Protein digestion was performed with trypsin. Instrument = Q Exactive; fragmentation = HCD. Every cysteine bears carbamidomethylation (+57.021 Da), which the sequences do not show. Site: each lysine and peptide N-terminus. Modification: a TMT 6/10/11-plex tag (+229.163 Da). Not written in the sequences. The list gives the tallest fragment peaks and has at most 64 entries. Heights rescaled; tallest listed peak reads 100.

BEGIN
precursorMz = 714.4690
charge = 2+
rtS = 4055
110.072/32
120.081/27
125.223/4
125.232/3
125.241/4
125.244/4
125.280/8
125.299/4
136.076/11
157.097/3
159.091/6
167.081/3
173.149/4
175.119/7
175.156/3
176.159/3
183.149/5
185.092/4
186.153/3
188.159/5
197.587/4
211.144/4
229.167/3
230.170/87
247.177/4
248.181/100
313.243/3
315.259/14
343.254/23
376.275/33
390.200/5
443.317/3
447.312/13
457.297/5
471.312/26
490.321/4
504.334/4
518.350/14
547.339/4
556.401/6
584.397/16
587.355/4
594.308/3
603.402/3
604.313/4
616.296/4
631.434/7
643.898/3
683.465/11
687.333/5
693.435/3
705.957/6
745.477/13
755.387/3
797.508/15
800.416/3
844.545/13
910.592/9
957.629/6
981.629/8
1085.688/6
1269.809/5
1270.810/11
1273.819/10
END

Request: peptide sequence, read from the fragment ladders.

With a charge of 2+, the precursor at m/z 714.4690 amounts to 1426.923 Da as a neutral molecule.

The y series is read from the C-terminus and starts from water plus a proton (19.018):
y1 376.275: +357.257 = K(+229.16)
y2 447.312: +71.037 = A
y3 518.350: +71.038 = A
y4 631.434: +113.084 = L/I
y5 745.477: +114.043 = N
y6 844.545: +99.068 = V
y7 957.629: +113.084 = L/I
y8 1085.688: +128.059 = Q
From the last y ion to the whole peptide (MH+): 342.24 = L/I with the terminal +229.16

Series: b; read from: N-terminus; start: a proton (1.007):
b1 343.254: +342.247 = L/I with the terminal +229.16
b2 471.312: +128.058 = Q
b3 584.397: +113.085 = L/I
b4 683.465: +99.068 = V
b5 797.508: +114.043 = N
b6 910.592: +113.084 = L/I
b7 981.629: +71.037 = A
Remainder from the last b ion to MH+ minus water: 428.29 = a gap that may be A + K(+229.16) (this step gives no order)

The matched sequence, LQIVNLAAK, has a theoretical mass of 1426.928 Da. Telling L from I takes more than these masses.

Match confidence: 0.99
Interpreted peaks:
230.17  intact tag
376.28  y1
471.31  b2
343.25  b1
584.40  b3
797.51  b5
518.35  y3
315.26  a1
745.48  y5
447.31  y2
844.55  y6
683.47  b4
910.59  b6
981.63  b7
631.43  y4
556.40  a3
957.63  y7
705.96  precursor-NH3++
1085.69  y8
443.32  a2